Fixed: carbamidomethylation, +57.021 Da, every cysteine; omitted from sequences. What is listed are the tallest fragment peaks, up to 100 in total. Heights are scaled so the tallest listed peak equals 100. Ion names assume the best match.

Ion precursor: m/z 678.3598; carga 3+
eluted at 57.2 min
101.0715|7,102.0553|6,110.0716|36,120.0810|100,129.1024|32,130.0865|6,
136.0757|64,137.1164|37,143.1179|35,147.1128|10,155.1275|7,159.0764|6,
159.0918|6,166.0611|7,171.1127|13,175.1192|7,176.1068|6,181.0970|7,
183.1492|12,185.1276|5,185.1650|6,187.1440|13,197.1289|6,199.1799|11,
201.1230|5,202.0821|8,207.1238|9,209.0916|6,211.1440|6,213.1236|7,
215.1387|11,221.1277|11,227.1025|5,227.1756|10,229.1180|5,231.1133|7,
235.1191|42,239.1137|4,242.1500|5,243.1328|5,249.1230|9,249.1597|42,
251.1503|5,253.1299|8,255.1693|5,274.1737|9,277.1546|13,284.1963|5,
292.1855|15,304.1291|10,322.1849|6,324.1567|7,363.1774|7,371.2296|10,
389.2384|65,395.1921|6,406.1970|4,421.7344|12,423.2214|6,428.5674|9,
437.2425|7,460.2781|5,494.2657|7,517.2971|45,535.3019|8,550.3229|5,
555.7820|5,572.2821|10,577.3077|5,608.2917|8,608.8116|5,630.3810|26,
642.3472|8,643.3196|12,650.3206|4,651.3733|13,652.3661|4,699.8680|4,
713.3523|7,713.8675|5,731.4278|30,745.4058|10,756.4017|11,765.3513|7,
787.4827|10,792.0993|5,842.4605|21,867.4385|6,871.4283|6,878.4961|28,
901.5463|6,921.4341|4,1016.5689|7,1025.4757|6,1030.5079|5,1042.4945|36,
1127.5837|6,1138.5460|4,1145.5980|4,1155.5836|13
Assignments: 155.1275 = y1 +K(+8), 292.1855 = y2 +H, 389.2384 = y3 +P, 460.2781 = y4 +A, 517.2971 = y5 +G, 630.3810 = y6 +L, 731.4278 = y7 +T, 878.4961 = y8 +F, 159.0764 = b2 +GT, 572.2821 = b5 +YIH, 643.3196 = b6 +A, 756.4017 = b7 +L, 871.4283 = b8 +D, 1042.4945 = b10 +NG, 1155.5836 = b11 +L, 137.1164 = y1-H2O, 274.1737 = y2-H2O, 371.2296 = y3-H2O, 304.1291 = b3-H2O, 1025.4757 = b10-NH3, 1138.5460 = b11-NH3, 1127.5837 = a11, 143.1179 = internal-GL-CO, 171.1127 = internal-GL, 185.1276 = internal-AL, 187.1440 = internal-TL-CO, 197.1289 = internal-TL-H2O, 201.1230 = internal-LD-CO, 207.1238 = internal-PH-CO, 215.1387 = internal-TL, 221.1277 = internal-FT-CO, 229.1180 = internal-LD, 231.1133 = internal-FT-H2O, 235.1191 = internal-PH, 242.1500 = internal-LGA, 249.1230 = internal-FT, 249.1597 = internal-YI-CO, 251.1503 = internal-IH, 277.1546 = internal-YI, 322.1849 = internal-IHA, 363.1774 = internal-GAPH, 110.0716 = imm H, 120.0810 = imm F, 136.0757 = imm Y
Likeliest peptide: GTYIHALDNGLFTLGAPHK(+8), probability 0.99
Modifications: a heavy SILAC label on K19; Mass error: -2.3 ppm; Share of listed intensity explained: 67%; Cleavages seen: 14 of 18; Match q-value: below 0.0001; Protein: Protein FRG1 (FRG1, Q14331); Taxon: Homo sapiens; Precursor neutral mass: 2032.058 Da; Order not fixed by the main ion series: G1-T2, Y3-H5, N9-G10

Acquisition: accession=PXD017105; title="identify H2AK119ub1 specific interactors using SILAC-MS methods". Origin (species): Homo sapiens. Recorded for this sample: strain: HEK293T; material: nuclear extract pull-down; extract: mononucleosome pull-down, in-gel digest; bait: H2AK119ub1 mononucleosome and unmodified H2A mononucleosome mixed. Peptides were generated by digestion with trypsin. Spectra from Q Exactive, fragmentation method HCD.